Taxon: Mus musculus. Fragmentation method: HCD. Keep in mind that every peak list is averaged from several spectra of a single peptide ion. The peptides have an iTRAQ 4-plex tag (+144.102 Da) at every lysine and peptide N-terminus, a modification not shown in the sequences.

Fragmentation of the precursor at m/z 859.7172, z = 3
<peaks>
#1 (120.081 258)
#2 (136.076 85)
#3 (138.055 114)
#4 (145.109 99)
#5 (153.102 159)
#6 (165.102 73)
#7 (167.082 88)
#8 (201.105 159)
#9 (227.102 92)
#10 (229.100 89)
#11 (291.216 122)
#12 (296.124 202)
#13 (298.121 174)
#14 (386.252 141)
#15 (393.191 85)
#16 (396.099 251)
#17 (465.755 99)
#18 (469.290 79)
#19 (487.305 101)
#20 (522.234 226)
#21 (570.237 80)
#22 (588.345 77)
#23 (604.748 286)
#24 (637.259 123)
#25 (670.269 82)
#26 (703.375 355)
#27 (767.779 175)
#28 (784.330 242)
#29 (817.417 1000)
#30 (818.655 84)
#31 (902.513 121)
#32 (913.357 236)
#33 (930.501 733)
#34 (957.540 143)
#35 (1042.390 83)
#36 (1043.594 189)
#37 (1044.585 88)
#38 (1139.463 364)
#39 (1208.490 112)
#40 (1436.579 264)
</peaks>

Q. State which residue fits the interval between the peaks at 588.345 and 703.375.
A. Here the gap is 115.030, a match for aspartate (D) with its residue mass of 115.027.

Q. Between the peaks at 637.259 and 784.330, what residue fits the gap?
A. The interval measures 147.071 and matches phenylalanine (F), residue mass 147.068.

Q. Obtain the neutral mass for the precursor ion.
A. The calculation (m/z − 1.00728) × 3 returns 2576.130 Da.

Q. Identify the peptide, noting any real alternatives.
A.
1) LQTTDNLLPMS(+79.97)PEEFDEMSR - secure, 99%

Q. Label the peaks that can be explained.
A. 120.081: imm(F), 145.109: intact tag, 201.105: internal PM-CO, 227.102: internal PE, 229.100: internal PM, 386.252: b2, 393.191: y3, 396.099: internal PMS(+79.97), 469.290: b3-H2O, 487.305: b3, 522.234: y4, 570.237: y9^2, 588.345: b4, 604.748: y10-H3PO4^2, 637.259: y5, 670.269: y11-H3PO4^2, 703.375: b5, 767.779: y12^2, 784.330: y6, 817.417: b6, 902.513: a7, 930.501: b7, 1043.594: b8, 1044.585: b8+i, 1139.463: y9, 1208.490: y10-H3PO4, 1436.579: y12-H3PO4

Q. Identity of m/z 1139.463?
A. m/z 1139.463 is due to y9, that is, the last 9 residues (PEEFDEMSR), charge 1+.

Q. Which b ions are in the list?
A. b2, b3, b4, b5, b6, b7 and b8.

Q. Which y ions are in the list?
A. y3, y4, y5, y6, y9 and y12.